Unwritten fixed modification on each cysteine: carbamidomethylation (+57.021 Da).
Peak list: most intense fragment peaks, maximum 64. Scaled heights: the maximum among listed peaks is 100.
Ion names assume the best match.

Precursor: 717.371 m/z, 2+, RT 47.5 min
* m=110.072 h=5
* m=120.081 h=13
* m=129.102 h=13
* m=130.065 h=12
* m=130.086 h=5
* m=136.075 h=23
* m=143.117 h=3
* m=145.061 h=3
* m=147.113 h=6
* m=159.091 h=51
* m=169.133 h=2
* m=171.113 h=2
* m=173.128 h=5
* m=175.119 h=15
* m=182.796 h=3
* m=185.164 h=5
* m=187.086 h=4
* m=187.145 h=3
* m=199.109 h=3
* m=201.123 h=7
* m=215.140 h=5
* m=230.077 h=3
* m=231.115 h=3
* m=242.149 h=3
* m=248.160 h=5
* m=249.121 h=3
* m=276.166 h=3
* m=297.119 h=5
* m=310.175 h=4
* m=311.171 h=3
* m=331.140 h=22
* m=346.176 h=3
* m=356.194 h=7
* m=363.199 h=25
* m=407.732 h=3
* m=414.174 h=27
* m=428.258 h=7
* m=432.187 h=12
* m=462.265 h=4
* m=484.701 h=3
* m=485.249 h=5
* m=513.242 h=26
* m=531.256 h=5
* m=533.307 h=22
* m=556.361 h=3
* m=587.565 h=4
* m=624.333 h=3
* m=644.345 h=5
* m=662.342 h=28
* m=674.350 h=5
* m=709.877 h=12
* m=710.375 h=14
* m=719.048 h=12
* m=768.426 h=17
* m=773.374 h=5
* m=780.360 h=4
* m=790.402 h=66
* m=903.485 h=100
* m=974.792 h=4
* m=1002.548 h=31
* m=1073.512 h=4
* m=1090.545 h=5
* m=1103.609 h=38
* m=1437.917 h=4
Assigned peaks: 175.119 = y1 +R; 276.166 = y2 +T; 363.199 = y3 +S; 462.265 = y4 +V; 533.307 = y5 +A; 662.342 = y6 +E; 790.402 = y7 +Q; 903.485 = y8 +L; 1002.548 = y9 +V; 1103.609 = y10 +T; 145.061 = b2 +SG; 331.140 = b3 +W; 432.187 = b4 +T; 531.256 = b5 +V; 644.345 = b6 +L; 346.176 = y3-NH3; 773.374 = y7-NH3; 414.174 = b4-H2O; 513.242 = b5-H2O; 143.117 = internal AV-CO; 171.113 = internal AV; 173.128 = internal TV-CO; 201.123 = internal TV; 242.149 = internal LQ; 159.091 = W immonium
Likeliest peptide: SGWTVLQEAVSTR
Match confidence: confident
Molecular formula: C62H100N18O21
Calculated mass: 1432.7310 Da
Explained intensity: 67%
Source protein: Ankyrin repeat domain-containing protein 13B (ANKRD13B, Q86YJ7)
Location: 80-92
Taxon: Homo sapiens
Observed mass: 1432.727 Da
Residues the ladder does not order: S1-G2

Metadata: The sample comes from Homo sapiens. Proteolysis was carried out with trypsin. Tandem mass spectra were obtained by HCD.